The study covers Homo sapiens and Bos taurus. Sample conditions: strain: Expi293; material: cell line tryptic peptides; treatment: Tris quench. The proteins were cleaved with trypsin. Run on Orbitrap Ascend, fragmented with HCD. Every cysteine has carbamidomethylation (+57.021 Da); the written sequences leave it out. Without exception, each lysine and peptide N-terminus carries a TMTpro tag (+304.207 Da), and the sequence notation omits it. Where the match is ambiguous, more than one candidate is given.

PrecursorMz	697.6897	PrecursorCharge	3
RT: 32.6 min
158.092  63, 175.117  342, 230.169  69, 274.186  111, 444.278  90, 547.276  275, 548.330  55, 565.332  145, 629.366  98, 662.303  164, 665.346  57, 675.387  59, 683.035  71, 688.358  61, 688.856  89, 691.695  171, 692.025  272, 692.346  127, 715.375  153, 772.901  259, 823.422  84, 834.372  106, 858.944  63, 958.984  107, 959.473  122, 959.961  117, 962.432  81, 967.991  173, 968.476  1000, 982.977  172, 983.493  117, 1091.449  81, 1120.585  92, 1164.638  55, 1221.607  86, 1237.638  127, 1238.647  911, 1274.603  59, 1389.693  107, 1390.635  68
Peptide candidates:
1. RLQGQLEQGDDTAAER (prob. 0.99)
PTMs: only the fixed ones | Precursor error: -9.8 ppm | Bonds covered: 9 of 15 | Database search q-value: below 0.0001
Fragment matches:
158.092  63 (y1-NH3), 175.117  342 (y1), 230.169  69 (?), 274.186  111 (?), 444.278  90 (b5^2+), 547.276  275 (y5), 548.330  55 (?), 565.332  145 (b7^2+), 629.366  98 (b8^2+), 662.303  164 (y6), 665.346  57 (?), 675.387  59 (?), 683.035  71 (?), 688.358  61 (?), 688.856  89 (?), 691.695  171 (prec-H2O^3+), 692.025  272 (prec-NH3^3+), 692.346  127 (?), 715.375  153 (?), 772.901  259 (b11^2+), 823.422  84 (b12^2+), 834.372  106 (y8), 858.944  63 (b13^2+), 958.984  107 (b15^2+), 959.473  122 (?), 959.961  117 (?), 962.432  81 (y9), 967.991  173 (?), 968.476  1000 (?), 982.977  172 (?), 983.493  117 (?), 1091.449  81 (y10), 1120.585  92 (?), 1164.638  55 (?), 1221.607  86 (?), 1237.638  127 (?), 1238.647  911 (?), 1274.603  59 (?), 1389.693  107 (?), 1390.635  68 (?)